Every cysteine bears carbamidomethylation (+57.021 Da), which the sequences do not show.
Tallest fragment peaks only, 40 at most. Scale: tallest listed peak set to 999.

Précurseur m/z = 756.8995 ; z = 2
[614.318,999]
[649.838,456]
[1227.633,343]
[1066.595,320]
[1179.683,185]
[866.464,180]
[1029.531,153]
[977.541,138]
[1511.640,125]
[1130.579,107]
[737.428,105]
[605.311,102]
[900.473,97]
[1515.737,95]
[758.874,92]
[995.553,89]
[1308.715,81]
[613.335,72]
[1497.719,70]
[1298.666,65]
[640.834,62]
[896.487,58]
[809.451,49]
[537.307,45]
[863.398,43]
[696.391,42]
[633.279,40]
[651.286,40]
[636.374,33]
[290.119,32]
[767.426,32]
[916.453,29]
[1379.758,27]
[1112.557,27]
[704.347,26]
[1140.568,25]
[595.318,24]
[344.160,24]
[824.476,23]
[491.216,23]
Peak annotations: 704.35 y7, 900.47 y9 +PV, 613.34 b6, 809.45 b8 +PV, 896.49 b9 +S, 995.55 b10 +V, 1066.60 b11 +A, 1179.68 b12 +I, 1308.72 b13 +E, 1379.76 b14 +A, 595.32 b6-H2O, 977.54 b10-H2O, 344.16 internal SQQ
Peptide candidates:
1. VAVSQQPVSVAIEAD	0.99
PTMs: none
Formula: C65H109N17O24
Error: +0.9 ppm
Share of listed intensity explained: 26%
Bonds covered: 8 of 14
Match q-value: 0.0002
Specificity: one end was not made by the enzyme

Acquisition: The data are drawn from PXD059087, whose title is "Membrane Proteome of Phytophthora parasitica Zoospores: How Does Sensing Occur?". The sample originates from Phytophthora nicotianae. Conditions of this sample: material: zoospore flagella membrane fraction; time: zoospore stage; medium: V8 liquid medium, then 2% water agar for 7 days, zoospores released in water; extract: membrane-enriched (Mem-PER), SDS-PAGE gel band in-gel tryptic digest. Protease used: trypsin. Mass spectrometer used: timsTOF Pro.